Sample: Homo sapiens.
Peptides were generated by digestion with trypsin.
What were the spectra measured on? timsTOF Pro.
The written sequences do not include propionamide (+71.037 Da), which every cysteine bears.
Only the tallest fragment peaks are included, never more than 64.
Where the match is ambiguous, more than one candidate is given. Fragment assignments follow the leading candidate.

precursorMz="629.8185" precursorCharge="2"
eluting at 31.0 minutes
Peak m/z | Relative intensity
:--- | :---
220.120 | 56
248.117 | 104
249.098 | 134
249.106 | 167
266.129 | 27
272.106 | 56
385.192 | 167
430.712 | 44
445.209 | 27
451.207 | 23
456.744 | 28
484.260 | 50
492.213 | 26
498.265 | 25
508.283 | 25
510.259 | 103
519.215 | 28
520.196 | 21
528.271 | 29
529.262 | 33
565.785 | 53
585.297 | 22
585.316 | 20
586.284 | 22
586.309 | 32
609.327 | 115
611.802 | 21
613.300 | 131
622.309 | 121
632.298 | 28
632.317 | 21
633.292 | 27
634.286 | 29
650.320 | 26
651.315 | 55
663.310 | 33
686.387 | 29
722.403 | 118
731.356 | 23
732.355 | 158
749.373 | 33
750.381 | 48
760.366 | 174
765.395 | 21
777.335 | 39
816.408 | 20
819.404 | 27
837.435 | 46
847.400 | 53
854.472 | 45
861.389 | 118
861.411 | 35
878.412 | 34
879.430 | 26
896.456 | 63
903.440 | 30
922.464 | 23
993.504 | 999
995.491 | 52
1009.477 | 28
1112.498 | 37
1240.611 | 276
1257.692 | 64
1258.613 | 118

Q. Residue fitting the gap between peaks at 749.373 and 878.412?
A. The difference is 129.039, which corresponds to glutamate (E), residue mass 129.043.

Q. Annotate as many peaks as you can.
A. 510.259 -> y4 | 609.327 -> y5 +V | 722.403 -> y6 +L | 896.456 -> y7 +C | 993.504 -> y8 +P | 565.785 -> y9++ +H | 266.129 -> b2 +QH | 650.320 -> b5 +PCL | 749.373 -> b6 +V | 878.412 -> b7 +E | 1112.498 -> b9 +FS | 879.430 -> y7-NH3 | 248.117 -> b2-H2O | 249.098 -> b2-NH3 | 519.215 -> b4-H2O | 520.196 -> b4-NH3 | 632.298 -> b5-H2O | 633.292 -> b5-NH3 | 731.356 -> b6-H2O | 732.355 -> b6-NH3 | 861.389 -> b7-NH3 | 430.712 -> b7-H2O++ | 622.309 -> a5 | 272.106 -> int. PC | 385.192 -> int. PCL | 484.260 -> int. PCLV | 613.300 -> int. PCLVE | 760.366 -> int. PCLVEF

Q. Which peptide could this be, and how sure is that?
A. QHPCLVEFSK [secure, 99%]

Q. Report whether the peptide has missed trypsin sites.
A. No missed cleavages.

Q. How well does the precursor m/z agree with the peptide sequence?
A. The expected m/z is 629.8161, making the error +3.9 ppm.

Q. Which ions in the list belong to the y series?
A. y4, y5, y6, y7, y8 and y9.